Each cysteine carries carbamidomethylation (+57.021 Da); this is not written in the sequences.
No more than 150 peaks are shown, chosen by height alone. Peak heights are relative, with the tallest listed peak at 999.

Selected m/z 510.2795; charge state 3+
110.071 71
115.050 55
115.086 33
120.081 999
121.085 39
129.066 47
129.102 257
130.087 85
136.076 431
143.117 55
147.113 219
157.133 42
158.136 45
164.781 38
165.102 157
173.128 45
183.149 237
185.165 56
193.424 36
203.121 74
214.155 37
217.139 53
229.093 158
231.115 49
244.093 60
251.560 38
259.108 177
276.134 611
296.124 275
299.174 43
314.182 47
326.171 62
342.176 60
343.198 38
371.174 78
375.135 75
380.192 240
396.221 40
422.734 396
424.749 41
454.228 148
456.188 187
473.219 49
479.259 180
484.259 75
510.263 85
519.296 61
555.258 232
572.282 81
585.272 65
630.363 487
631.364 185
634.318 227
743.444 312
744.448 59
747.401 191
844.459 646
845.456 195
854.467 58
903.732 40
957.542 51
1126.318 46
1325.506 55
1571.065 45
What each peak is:
147.113 y1
519.296 y4
634.318 y5
747.401 y6
844.459 y7
422.734 y7++
957.542 y8
115.050 b2
229.093 b3
342.176 b4
473.219 b5
572.282 b6
129.102 y1-H2O
130.087 y1-NH3
456.188 b5-NH3
555.258 b6-NH3
314.182 a4
326.171 int PLD
375.135 int DQM
454.228 int PLDQ
585.272 int PLDQM
845.456 y7 M+1
Ranked matches: {"GGNLMVLPLDQMLK": 0.99}
Formula: C67H117N17O19S2; Mass error: +0.9 ppm; Matched intensity: 38%; Backbone bonds with an ion: 10 of 13; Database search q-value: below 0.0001; Protein match: Protein HflK (hflK, P0ABC8); Protein's organism: Escherichia coli; Precursor neutral mass: 1527.817 Da; Residues the ladder does not order: Q11-L13

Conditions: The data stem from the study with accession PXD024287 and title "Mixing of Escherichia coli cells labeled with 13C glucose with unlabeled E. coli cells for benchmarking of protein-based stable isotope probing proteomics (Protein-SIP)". The specimen is from Escherichia coli. Conditions of this sample: strain: K-12; material: cell pellet; medium: M9 minimal medium with glucose. The peptides come from proteins digested with trypsin. Spectra were recorded on Q Exactive Plus using HCD fragmentation.